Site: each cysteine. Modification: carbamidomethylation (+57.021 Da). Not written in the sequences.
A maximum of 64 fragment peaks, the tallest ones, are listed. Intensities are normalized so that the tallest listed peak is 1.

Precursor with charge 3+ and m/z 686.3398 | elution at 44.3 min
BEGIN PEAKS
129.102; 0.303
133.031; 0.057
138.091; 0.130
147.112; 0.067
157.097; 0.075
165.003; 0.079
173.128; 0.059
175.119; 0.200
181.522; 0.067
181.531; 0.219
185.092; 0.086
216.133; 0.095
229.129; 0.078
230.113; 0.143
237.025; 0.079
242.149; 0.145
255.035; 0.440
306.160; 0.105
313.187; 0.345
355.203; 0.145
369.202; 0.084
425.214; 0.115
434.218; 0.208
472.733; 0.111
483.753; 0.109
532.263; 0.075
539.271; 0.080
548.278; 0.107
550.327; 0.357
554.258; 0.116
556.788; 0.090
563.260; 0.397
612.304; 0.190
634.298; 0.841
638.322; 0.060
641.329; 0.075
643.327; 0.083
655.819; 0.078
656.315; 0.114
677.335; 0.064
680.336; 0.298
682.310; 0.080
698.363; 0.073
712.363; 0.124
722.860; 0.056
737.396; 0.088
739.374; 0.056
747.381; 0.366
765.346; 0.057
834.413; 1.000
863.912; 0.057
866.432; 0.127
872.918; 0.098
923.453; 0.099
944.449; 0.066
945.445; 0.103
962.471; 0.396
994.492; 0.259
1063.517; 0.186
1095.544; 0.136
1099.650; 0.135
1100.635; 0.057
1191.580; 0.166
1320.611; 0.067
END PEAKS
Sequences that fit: {"PSKPGGNVEGATQSLAEQMR": "99%"}
Modified residues: none
Bond coverage: 15 of 19
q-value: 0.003
Cleavage: one end was not made by the enzyme
Annotation:
834.413	y7
634.298	y5
563.260	y4
962.471	y8
747.381	y6
313.187	b3
680.336	prec-H2O 3+
994.492	b11
434.218	y3
175.119	y1
612.304	b13 2+
1063.517	y9
1191.580	y11
230.113	int(TQ)
1095.544	b12
866.432	b9
712.363	b15 2+
554.258	int(PGGNVE)
425.214	int(PGGNV)
656.315	b14 2+ 13C
472.733	y8-H2O 2+
548.278	b12 2+
306.160	y2
945.445	y8-NH3
923.453	b10
872.918	y17 2+
216.133	int(SK)
737.396	b8
185.092	b2
369.202	b8 2+
539.271	b12-H2O 2+
655.819	b14 2+
157.097	b3 2+
532.263	y9 2+
1320.611	y12
638.322	b7
863.912	y17-H2O 2+
739.374	b16-NH3 2+

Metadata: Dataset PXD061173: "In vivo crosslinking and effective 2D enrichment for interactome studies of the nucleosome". Taxonomy: Homo sapiens. The sample: strain: K562; material: whole cells; treatment: in vivo crosslinking with DSBSO; dose: 2 mM DSBSO; extract: DBCO bead affinity enrichment of crosslinked peptides, size exclusion fractionation; fraction: SEC fraction 10. Proteolysis was carried out with trypsin. MS/MS on Orbitrap Eclipse, fragmentation by HCD.